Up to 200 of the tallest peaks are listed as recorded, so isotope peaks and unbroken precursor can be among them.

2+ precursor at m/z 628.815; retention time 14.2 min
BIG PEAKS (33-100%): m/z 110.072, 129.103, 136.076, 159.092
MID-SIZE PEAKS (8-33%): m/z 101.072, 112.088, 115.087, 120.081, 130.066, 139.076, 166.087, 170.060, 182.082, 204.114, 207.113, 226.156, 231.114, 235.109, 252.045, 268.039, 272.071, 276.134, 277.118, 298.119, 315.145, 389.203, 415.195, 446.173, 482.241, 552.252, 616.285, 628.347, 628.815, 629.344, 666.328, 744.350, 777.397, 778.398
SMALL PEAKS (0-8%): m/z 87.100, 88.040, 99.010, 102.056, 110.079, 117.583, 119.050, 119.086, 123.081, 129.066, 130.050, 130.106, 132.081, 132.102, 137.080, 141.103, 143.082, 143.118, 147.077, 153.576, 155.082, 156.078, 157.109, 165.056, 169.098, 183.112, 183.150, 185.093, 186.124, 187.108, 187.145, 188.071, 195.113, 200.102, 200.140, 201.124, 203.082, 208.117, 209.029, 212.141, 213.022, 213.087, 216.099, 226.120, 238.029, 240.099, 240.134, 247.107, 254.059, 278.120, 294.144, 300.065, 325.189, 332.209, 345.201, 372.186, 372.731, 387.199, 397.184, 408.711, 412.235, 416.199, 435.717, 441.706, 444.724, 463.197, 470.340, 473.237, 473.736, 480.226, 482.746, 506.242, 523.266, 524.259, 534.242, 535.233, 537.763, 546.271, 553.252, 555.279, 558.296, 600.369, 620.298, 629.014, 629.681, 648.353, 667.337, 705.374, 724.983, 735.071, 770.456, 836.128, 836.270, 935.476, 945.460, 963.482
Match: EERHPKWQF (99%)
Modifications: none
Theoretical neutral mass: 1255.6098 Da
Share of listed intensity explained: 36%
Bonds covered: 5 of 8
Measured neutral mass: 1255.615 Da
Residues whose order the peaks leave open: E1-R3, P5-K6
Matched peaks:
101.07,imm Q
102.06,a1
110.07,imm H
112.09,imm R-NH3
120.08,imm F
159.09,imm W
166.09,y1
276.13,y2-H2O
277.12,y2-NH3
278.12,y2-NH3 iso1
294.14,y2
387.20,a3
389.20,b6 2+
397.18,b3-H2O
412.24,internal PKW
415.20,b3
416.20,b3 iso1
463.20,y3-NH3
473.24,b7-H2O 2+
473.74,b7-H2O 2+ iso1
480.23,y3
482.24,b7 2+
482.75,b7 2+ iso1
524.26,a4
534.24,b4-H2O
535.23,b4-NH3
537.76,b8-NH3 2+
546.27,b8 2+
552.25,b4
553.25,b4 iso1
555.28,y8-H2O 2+
620.30,parent-NH3 2+
628.82,parent 2+
705.37,y5
777.40,b6
778.40,b6 iso1
945.46,b7-H2O
963.48,b7

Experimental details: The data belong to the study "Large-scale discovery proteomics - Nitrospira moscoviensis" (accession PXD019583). The sample analysed here came from Nitrospira moscoviensis. Sample conditions: strain: M-1; genome: NZ_CP011801.1; material: cells; medium: NOB mineral salts medium with nitrite; setting: membrane bioreactor, steady state; extract: membrane protein fraction (DDM solubilised). Proteolysis was carried out with chymotrypsin. The spectra were recorded on Q Exactive.